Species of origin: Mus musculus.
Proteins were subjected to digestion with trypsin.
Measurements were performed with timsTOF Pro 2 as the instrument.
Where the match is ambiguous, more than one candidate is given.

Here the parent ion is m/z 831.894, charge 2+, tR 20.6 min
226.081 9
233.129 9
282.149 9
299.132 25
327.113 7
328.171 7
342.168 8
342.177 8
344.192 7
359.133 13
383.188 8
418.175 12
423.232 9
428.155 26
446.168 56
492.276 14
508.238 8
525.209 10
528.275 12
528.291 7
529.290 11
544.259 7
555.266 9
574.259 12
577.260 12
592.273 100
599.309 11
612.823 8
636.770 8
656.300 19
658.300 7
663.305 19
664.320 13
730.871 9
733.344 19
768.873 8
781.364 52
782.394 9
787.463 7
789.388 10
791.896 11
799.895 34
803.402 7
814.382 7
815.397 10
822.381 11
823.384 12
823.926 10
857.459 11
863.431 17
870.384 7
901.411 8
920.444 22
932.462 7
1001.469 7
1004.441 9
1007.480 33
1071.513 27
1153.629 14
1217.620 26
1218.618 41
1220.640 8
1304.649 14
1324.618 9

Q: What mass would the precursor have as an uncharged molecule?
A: 1661.773 Da [(m/z − 1.00728) × 2].

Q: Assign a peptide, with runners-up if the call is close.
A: TPC[Carbamidomethyl]SPLSGSLAPSNM[Oxidation]K, probability 99%

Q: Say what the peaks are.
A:
299.132,internal-PSN
344.192,y3-CH4SO
359.133,b3
418.175,a4
428.155,b4-H2O
446.168,b4
525.209,b5-H2O
528.275,y5-CH4SO
574.259,y5-H2O
592.273,y5
599.309,y6-CH4SO
656.300,b6
663.305,y6
781.364,y15++
799.895,precursor-CH4SO++
823.384,precursor-NH3++
863.431,y8
920.444,y9
1007.480,y10
1071.513,b11
1217.620,y12
1304.649,y13